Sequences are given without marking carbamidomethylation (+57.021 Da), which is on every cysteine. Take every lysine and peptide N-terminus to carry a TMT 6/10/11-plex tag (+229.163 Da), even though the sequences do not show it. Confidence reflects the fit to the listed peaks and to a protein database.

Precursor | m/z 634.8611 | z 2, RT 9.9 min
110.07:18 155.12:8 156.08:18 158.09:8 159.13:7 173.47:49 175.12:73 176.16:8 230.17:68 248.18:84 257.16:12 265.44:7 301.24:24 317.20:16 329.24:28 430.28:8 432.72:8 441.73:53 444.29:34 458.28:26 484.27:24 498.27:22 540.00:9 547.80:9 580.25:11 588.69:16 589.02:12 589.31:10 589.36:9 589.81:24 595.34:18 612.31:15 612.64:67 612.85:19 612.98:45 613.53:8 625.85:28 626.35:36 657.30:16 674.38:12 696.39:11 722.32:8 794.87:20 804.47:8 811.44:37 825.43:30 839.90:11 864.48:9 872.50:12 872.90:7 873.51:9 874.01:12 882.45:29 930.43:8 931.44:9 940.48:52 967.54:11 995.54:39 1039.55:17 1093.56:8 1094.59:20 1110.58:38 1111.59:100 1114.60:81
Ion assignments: 175.12: y1; 444.29: y4; 674.38: y6; 811.44: y7; 940.48: y8; 329.24: b1; 458.28: b2; 595.34: b3; 696.39: b4; 825.43: b5; 882.45: b6; 441.73: b6²⁺; 995.54: b7; 498.27: b7²⁺; 1094.59: b8; 547.80: b8²⁺; 158.09: y1-NH3; 257.16: y2-NH3; 432.72: b6-H2O²⁺; 301.24: a1; 430.28: a2; 967.54: a7; 625.85: prec-H2O²⁺; 626.35: prec-NH3²⁺; 110.07: H immonium; 230.17: cleaved tag
Best hit: VEHTEGIVR
Est. probability: 0.99
Competing matches: none
Mods: only the fixed ones
Elemental formula: C52[13C]4H94N15[15N]O17
Theoretical neutral mass: 1267.7087 Da
Explained intensity: 46%
Bonds covered: 8 of 8
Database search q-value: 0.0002
Source protein: Putative paired amphipathic helix protein (CTHT_0054930, G0SBV5)
Taxon: Chaetomium thermophilum
Measured neutral mass: 1267.708 Da
Stretches of unproven order: none

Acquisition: Material from Thermochaetoides thermophila was analysed. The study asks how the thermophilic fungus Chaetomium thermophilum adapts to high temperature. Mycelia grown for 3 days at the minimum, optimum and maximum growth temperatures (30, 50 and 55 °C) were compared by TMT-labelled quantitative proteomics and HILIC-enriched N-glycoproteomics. The sample: strain: CGMCC 3.17990; material: mycelium; medium: CCM medium; time: 3 days growth; temperature: 30, 50 and 55 °C mixed in one TMT set; fraction: 9. The enzyme used for digestion was trypsin. Setup: Q Exactive Plus, HCD.